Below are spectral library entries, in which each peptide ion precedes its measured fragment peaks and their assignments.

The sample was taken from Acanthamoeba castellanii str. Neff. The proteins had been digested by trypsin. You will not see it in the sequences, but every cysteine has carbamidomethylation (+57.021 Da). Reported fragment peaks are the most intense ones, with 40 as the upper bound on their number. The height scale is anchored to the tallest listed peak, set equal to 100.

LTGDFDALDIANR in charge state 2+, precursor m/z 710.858
110.072  4.98
120.081  18.51 [immonium F]
129.103  6.04
136.076  4.45
142.123  10.43
152.107  5.02
159.077  3.90 [internal-TG]
169.134  4.81
175.119  8.62 [y1]
178.054  4.75
187.144  32.45 [a2]
197.129  5.56 [b2-H2O]
210.026  22.27
215.139  21.72 [b2]
233.165  3.59
241.998  4.20
254.150  6.99 [b3-H2O]
263.104  4.14 [internal-DF]
274.103  15.08 [internal-TGD]
289.163  5.54 [y2]
360.199  16.93 [y3]
387.188  9.52 [b4]
393.177  4.08
435.148  3.47
473.284  28.47 [y4]
506.262  3.99
518.188  3.32
536.199  4.04
588.312  36.94 [y5]
701.396  28.32 [y6]
702.408  6.16
772.433  51.76 [y7]
887.459  62.65 [y8]
1034.528  49.63 [y9]
1149.558  16.28 [y10]
1188.560  4.03 [y11-H2O]
1206.578  100.00 [y11]
1289.598  3.33
1307.628  22.89 [y12]
1317.590  5.11
Probability correct: 0.99

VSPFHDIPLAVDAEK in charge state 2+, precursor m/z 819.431
110.072  19.69 [immonium H]
120.081  12.47 [immonium F]
129.103  20.43 [y1-H2O]
136.076  8.89
147.113  17.86 [y1]
175.119  8.50
178.053  9.29
210.026  49.83
253.093  6.71 [internal-HD]
276.156  6.78 [y2]
279.134  34.69
347.193  12.93 [y3]
462.220  16.64 [y4]
497.214  18.49 [internal-PFHD]
540.292  7.34
561.288  7.01 [y5]
610.300  14.62 [internal-PFHDI]
632.328  6.49 [y6]
683.319  15.91 [b6]
689.023  8.44
689.356  10.75
689.691  7.98
728.031  7.18
796.401  25.20 [b7]
842.463  69.24 [y8]
864.772  6.37
941.412  12.59
954.163  7.24
955.547  23.43 [y9]
1054.497  6.81
1070.574  35.84 [y10]
1077.560  7.17
1108.490  7.70
1185.531  13.66
1207.623  68.41 [y11]
1433.741  6.61 [y13-H2O]
1451.754  77.39 [y13]
1538.787  24.28 [y14]
1619.843  15.32
1637.863  100.00 [precursor]
Probability correct: 0.99

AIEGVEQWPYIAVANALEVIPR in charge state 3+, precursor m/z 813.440
100.045  11.04
129.209  10.12
136.076  15.84 [immonium Y]
146.168  11.76
147.014  10.25
157.134  17.08 [a2]
159.092  12.71 [immonium W]
161.665  11.95
167.318  12.46
185.129  17.64 [b2]
210.026  24.78
255.146  17.35 [y2-NH3]
272.172  69.87 [y2]
279.212  13.18
323.247  12.95
330.335  12.46
356.193  13.76 [internal-AVAN]
371.194  13.66 [b4]
385.257  24.27 [y3]
484.326  27.47 [y4]
613.376  44.26 [y5]
726.446  89.70 [y6]
911.527  55.32 [y8]
913.432  75.10 [b8]
965.533  27.03 [y9-NH3]
982.558  100.00 [y9]
983.574  27.08
1152.671  32.81 [y11]
1173.557  23.46 [b10]
1286.646  23.28 [b11]
1312.809  22.68
1365.795  25.54
Probability correct: 0.99

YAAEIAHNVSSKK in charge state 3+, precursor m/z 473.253
102.056  5.79 [immonium E]
110.072  17.14 [immonium H]
119.050  3.16
129.103  31.57 [y1-H2O]
130.087  8.97 [y1-NH3]
136.076  100.00 [immonium Y]
143.082  5.64 [internal-AA]
147.045  3.45
147.113  15.43 [y1]
173.093  6.51 [internal-AE-CO]
175.119  6.62
201.087  9.91 [internal-AE]
207.113  47.41 [a2]
210.026  5.54
235.108  19.81 [b2]
272.124  6.34 [internal-AAE]
296.925  5.80
314.172  5.19 [internal-AEI]
431.262  4.14 [y4-H2O]
449.273  4.68 [y4]
478.208  2.68
522.269  2.48
619.326  2.68 [y12-NH3++]
636.308  2.75
660.824  2.96
662.386  11.18 [y6]
707.356  2.70
724.377  3.48
735.379  3.29
754.333  4.57
799.444  30.57 [y7]
870.480  36.33 [y8]
983.568  27.95 [y9]
1094.597  5.11 [y10-H2O]
1112.601  17.04 [y10]
1165.628  6.05 [y11-H2O]
1183.645  72.66 [y11]
1216.478  5.93
1254.685  45.26 [y12]
1416.713  2.77
Probability correct: 0.99